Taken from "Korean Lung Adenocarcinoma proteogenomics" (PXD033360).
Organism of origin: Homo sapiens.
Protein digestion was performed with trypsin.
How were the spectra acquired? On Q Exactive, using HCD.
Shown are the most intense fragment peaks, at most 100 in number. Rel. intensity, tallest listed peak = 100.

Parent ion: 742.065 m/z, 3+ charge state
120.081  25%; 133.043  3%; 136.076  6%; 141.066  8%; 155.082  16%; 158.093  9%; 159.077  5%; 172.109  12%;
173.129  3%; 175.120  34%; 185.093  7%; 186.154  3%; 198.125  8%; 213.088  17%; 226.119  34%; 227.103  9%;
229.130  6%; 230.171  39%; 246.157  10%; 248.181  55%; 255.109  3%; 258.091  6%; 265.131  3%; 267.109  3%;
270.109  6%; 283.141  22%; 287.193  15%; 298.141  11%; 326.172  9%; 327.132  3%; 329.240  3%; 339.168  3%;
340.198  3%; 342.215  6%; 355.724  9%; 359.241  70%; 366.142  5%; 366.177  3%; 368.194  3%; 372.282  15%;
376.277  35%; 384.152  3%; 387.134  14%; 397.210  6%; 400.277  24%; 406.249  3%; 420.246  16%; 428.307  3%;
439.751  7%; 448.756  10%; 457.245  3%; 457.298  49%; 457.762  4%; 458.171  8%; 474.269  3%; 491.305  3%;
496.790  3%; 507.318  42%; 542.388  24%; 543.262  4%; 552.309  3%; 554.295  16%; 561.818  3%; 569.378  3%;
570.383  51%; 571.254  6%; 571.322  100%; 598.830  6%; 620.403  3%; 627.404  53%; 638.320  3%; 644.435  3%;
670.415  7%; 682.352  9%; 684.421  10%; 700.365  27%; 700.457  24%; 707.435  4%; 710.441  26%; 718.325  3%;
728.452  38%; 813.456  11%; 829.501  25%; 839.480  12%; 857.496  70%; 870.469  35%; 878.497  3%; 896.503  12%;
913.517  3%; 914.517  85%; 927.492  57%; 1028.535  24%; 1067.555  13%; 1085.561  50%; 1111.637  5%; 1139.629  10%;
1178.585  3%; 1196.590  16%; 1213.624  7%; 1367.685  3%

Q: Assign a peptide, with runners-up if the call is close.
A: (tmt)-GLGLGTEGPQGTGGLEPDLAR (prob. 99%)

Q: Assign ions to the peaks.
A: {"internal GT-H2O": 141.07, "internal GP": 155.08, "y1-NH3": 158.09, "internal GT": 159.08, "y1": 175.12, "internal PD-CO": 185.09, "internal PQ-CO": 198.13, "internal PD": 213.09, "internal PQ": 226.12, "internal EP": 227.10, "y2-NH3": 229.13, "tag ion": 230.17, "y2": 246.16, "internal GPQ": 283.14, "b1": 287.19, "internal PDL": 326.17, "y3-NH3": 342.22, "y3": 359.24, "a2": 372.28, "internal GLEP": 397.21, "b2": 400.28, "y4-NH3": 457.25, "b3": 457.30, "y4": 474.27, "a4": 542.39, "y5-NH3": 554.30, "b4": 570.38, "y5": 571.32, "b5": 627.40, "y6-H2O": 682.35, "y6": 700.37, "a6": 700.46, "b6-H2O": 710.44, "b6": 728.45, "y7": 813.46, "a7": 829.50, "b7-H2O": 839.48, "b7": 857.50, "y8": 870.47, "b8-H2O": 896.50, "b8": 914.52, "y9": 927.49, "y10": 1028.54, "y11-H2O": 1067.56, "y11": 1085.56, "a10": 1111.64, "b10": 1139.63, "y12-NH3": 1196.59, "y12": 1213.62, "y14": 1367.69}

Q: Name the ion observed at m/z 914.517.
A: m/z 914.517: b8, the first 8 residues (GLGLGTEG), charge 1+.

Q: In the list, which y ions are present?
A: y1, y2, y3, y4, y5, y6, y7, y8, y9, y10, y11, y12 and y14.

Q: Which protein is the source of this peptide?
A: E3 ubiquitin-protein ligase RNF31 (RNF31, Q96EP0), residues 331 to 351.

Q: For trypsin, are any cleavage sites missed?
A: It has none.